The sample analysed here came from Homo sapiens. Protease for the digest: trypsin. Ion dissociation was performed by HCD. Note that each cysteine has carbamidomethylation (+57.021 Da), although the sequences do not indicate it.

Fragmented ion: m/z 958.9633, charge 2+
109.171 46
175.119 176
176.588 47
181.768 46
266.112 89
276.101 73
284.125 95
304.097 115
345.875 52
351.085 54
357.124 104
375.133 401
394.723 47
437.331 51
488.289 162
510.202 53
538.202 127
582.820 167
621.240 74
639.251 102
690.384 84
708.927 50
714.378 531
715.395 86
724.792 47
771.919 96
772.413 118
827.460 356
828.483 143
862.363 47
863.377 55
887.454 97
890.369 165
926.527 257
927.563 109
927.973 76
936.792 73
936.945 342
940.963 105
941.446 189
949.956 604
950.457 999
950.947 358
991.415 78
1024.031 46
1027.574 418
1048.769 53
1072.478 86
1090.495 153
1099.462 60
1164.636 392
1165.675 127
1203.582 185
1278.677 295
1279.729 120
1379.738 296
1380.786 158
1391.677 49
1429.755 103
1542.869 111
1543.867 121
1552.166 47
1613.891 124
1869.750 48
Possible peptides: {"(ac)-TCAYTNHTVLPEALER": "confident, 99%"}
PTMs: acetylation on the N-terminus
Chemical formula: C82H129N23O28S
Cleavages seen: 11 of 15
Measured neutral mass: 1915.912 Da
Order not shown by the fragments: T1-C2, P11-E12, A13-E15
Matched peaks: y_1 at 175.12; a_2 at 276.10; b_2 at 304.10; b_3-H2O at 357.12; b_3 at 375.13; y_4 at 488.29; a_4 at 510.20; b_4 at 538.20; y_10 2+ at 582.82; b_5-H2O at 621.24; b_5 at 639.25; y_6 at 714.38; y_7 at 827.46; b_15-NH3 2+ at 863.38; y_8 at 926.53; prec-H2O 2+ at 949.96; prec-NH3 2+ at 950.46; y_9 at 1027.57; y_10 at 1164.64; y_11 at 1278.68; y_12 at 1379.74